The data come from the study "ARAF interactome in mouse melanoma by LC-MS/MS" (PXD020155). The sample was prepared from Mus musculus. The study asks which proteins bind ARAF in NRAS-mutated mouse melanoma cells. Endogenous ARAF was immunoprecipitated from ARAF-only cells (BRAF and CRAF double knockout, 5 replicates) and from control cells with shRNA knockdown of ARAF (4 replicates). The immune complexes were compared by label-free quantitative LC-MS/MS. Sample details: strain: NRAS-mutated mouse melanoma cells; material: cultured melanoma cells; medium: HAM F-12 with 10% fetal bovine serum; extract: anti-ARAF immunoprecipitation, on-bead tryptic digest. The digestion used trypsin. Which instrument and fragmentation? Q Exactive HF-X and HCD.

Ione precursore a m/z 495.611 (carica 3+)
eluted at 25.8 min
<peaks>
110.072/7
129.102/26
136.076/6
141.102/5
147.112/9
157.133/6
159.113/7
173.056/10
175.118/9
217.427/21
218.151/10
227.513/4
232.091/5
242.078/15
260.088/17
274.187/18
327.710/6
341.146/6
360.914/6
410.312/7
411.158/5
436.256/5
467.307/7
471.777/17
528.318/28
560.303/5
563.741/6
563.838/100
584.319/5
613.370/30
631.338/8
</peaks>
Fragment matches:
175.12  y1 +R
274.19  y2 +V
436.26  y7++
471.78  y8++ +A
528.32  y9++ +I
563.84  y10++ +A
613.37  y11++ +V
173.06  b2 +DG
260.09  b3 +S
242.08  b3-H2O
341.15  b4-H2O
232.09  a3
What it could be:
* DGSVAIASKPREVR, 99%
Chemical formula: C62H109N21O21
Calculated monoisotopic mass: 1483.8107 Da
Share of listed intensity explained: 63%
Bond coverage: 8 of 13
Protein match: Succinyl-CoA:3-ketoacid coenzyme A transferase 1, mitochondrial (Oxct1, Q9D0K2)
Protein positions: 177-190
Organism: Mus musculus
Stretches of unproven order: D1-G2, S8-E12